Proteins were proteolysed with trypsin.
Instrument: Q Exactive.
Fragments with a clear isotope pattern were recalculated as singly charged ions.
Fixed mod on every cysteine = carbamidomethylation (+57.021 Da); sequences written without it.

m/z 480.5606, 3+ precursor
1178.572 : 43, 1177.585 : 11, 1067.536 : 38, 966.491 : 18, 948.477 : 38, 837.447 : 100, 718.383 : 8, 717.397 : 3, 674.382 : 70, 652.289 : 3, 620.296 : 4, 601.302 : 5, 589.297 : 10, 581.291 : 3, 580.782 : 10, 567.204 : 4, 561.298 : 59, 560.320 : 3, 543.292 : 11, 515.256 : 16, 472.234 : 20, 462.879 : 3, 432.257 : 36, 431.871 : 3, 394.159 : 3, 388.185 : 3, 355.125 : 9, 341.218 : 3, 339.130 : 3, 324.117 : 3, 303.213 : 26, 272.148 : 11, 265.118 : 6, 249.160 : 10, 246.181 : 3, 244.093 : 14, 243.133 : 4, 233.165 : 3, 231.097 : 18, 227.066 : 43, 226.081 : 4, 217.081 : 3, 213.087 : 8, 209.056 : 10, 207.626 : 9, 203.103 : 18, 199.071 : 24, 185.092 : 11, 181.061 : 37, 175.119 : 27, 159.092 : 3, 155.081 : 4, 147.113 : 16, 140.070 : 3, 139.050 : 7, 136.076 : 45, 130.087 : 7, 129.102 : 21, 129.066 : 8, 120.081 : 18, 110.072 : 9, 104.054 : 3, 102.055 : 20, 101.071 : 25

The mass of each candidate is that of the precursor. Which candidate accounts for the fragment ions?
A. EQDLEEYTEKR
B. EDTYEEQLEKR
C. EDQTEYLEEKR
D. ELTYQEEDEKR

C: EDQTEYLEEKR. Compare the matched b and y ions: 4 for A, 3 for B, 8 for C and 4 for D.

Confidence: 99%
Peaks accounted for:
| m/z | ion |
|---|---|
| 175.12 | y1 |
| 303.21 | y2 |
| 432.26 | y3 |
| 561.30 | y4 |
| 674.38 | y5 |
| 837.45 | y6 |
| 966.49 | y7 |
| 1067.54 | y8 |
| 207.63 | y3-18^2+ |
| 543.29 | y4-18 |
| 272.15 | y4-18^2+ |
| 948.48 | y7-18 |
| 1177.59 | y9-18 |
| 1178.57 | y9-17 |
| 589.30 | y9-18^2+ |
| 227.07 | b2-18 |
| 355.13 | b3-18 |
| 102.06 | a1 |
| 217.08 | a2 |
| 203.10 | TE-28 internal |
| 213.09 | TE-18 internal |
| 231.10 | TE internal |
| 243.13 | LE internal |
| 244.09 | DQ internal |
| 394.16 | TEY internal |
| 101.07 | Q immonium |
| 136.08 | Y immonium |